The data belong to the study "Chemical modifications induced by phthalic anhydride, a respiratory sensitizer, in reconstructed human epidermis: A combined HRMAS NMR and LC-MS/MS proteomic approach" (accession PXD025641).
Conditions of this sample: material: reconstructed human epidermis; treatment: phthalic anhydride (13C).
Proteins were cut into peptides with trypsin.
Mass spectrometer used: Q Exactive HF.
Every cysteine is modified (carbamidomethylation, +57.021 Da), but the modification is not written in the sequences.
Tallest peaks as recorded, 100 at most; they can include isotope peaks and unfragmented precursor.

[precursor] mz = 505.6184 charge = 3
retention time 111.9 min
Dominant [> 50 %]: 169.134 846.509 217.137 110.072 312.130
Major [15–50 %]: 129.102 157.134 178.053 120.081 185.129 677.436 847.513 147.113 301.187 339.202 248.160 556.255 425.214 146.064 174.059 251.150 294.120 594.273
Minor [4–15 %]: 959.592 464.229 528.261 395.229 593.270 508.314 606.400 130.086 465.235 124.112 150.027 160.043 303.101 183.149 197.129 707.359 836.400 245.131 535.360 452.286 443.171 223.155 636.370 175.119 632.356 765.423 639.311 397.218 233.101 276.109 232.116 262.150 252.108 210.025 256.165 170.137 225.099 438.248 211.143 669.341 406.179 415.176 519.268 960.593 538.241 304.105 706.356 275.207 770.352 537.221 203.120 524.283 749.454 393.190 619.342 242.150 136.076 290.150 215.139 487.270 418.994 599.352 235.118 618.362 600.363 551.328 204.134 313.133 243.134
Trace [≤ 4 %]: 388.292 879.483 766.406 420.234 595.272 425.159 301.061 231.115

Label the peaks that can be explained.
110.072 → imm H
120.081 → imm F
129.102 → y1-H2O
130.086 → y1-NH3
147.113 → y1
217.137 → a2
245.131 → b2
248.160 → y2
294.120 → SSH-H2O internal
312.130 → SSH internal
313.133 → SSH internal iso1
339.202 → PIQ internal
395.229 → y3
425.214 → SSHL internal
443.171 → MSSH internal
452.286 → LPIQ internal
508.314 → y4
528.261 → a5
538.241 → b5-H2O
556.255 → b5
599.352 → PIQIF internal
618.362 → y5-H2O
619.342 → y5-NH3
636.370 → y5
669.341 → b6
749.454 → y6
846.509 → y7
847.513 → y7 iso1
879.483 → b8
959.592 → y8
960.593 → y8 iso1

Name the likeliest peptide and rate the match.
LMSSHLPIQIFTK 99%

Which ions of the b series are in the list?
b2, b5, b6 and b8.

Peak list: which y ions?
y1, y2, y3, y4, y5, y6, y7 and y8.